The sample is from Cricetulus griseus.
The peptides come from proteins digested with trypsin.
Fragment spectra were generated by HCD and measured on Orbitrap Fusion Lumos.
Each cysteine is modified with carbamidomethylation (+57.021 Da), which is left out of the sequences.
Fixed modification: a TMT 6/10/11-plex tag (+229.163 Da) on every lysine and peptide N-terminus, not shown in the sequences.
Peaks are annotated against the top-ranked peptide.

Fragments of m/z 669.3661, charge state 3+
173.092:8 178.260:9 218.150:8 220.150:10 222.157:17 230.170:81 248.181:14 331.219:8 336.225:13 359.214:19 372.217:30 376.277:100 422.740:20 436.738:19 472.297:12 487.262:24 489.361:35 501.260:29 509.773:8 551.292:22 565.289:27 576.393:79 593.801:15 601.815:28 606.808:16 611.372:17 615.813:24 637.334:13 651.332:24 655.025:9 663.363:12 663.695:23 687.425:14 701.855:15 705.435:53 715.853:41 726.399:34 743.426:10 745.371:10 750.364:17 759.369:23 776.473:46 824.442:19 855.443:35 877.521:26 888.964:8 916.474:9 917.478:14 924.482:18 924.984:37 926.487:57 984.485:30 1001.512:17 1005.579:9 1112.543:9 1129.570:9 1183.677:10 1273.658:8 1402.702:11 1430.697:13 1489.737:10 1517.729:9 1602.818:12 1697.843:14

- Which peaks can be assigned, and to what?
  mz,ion
376.277,y1 +K
489.361,y2 +I
576.393,y3 +S
705.435,y4 +E
776.473,y5 +A
877.521,y6 +T
1005.579,y7 +Q
824.442,y12++
359.214,b1 +E
472.297,b2 +L
743.426,b4 +RD
372.217,b4++
436.738,b5++ +E
1001.512,b6 +E
501.260,b6++
1129.570,b7 +Q
565.289,b7++
615.813,b8++ +T
651.332,b9++ +A
1430.697,b10 +E
715.853,b10++
1517.729,b11 +S
759.369,b11++
687.425,y4-H2O
611.372,b3-NH3
726.399,b4-NH3
855.443,b5-NH3
984.485,b6-NH3
1112.543,b7-NH3
606.808,b8-H2O++
750.364,b11-H2O++
331.219,a1
1402.702,a10
1489.737,a11
663.363,parent-H2O+++
663.695,parent-NH3+++
173.092,int. TA
230.170,whole tag

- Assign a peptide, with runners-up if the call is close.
  ELRDEEQTAESIK (99%)

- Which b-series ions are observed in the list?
  b1, b2, b4, b5, b6, b7, b8, b9, b10 and b11.